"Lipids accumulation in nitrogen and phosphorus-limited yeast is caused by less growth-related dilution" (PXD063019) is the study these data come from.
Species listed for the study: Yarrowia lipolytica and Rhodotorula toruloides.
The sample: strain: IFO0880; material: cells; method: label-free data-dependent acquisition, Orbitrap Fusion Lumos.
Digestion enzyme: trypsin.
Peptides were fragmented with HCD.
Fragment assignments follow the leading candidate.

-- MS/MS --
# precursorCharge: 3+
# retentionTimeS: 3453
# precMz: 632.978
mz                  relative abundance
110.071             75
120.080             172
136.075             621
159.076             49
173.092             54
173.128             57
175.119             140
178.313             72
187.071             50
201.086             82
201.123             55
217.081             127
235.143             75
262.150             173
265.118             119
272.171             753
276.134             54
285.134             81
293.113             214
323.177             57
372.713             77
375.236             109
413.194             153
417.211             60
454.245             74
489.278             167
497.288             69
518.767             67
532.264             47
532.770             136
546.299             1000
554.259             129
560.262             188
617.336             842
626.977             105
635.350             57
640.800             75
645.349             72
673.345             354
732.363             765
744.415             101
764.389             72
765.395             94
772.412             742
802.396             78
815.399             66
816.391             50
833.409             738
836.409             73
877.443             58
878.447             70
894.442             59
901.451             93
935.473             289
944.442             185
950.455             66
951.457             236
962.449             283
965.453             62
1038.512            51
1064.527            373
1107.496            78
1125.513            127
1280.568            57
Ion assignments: {"175.119": "y1", "262.150": "y2", "375.236": "y3", "489.278": "y4", "546.299": "y5", "617.336": "y6", "732.363": "y7", "833.409": "y8", "417.211": "y8 2+", "962.449": "y9", "1125.513": "y10", "276.134": "b2", "413.194": "b3", "560.262": "b4", "673.345": "b5", "772.412": "b6", "935.473": "b7", "1064.527": "b8", "640.800": "b10 2+", "815.399": "y8-H2O", "816.391": "y8-NH3", "944.442": "y9-H2O", "1107.496": "y10-H2O", "554.259": "y10-H2O 2+", "802.396": "y14-H2O 2+", "532.264": "a4", "645.349": "a5", "744.415": "a6", "626.977": "precursor-H2O 3+", "159.076": "internal DA-CO", "173.128": "internal IS-CO", "187.071": "internal DA", "201.123": "internal IS", "217.081": "internal TD", "265.118": "internal YE-CO", "285.134": "internal HF", "293.113": "internal YE", "497.288": "internal HFLV", "110.071": "immonium H", "120.080": "immonium F", "136.075": "immonium Y"}
Shortlist:
  FQHFLVYETDAGNISR, near certain, 99%
Modifications: none
Elemental formula: C86H125N23O26
Calculated mass: 1895.9166 Da
Intensity explained: 79%
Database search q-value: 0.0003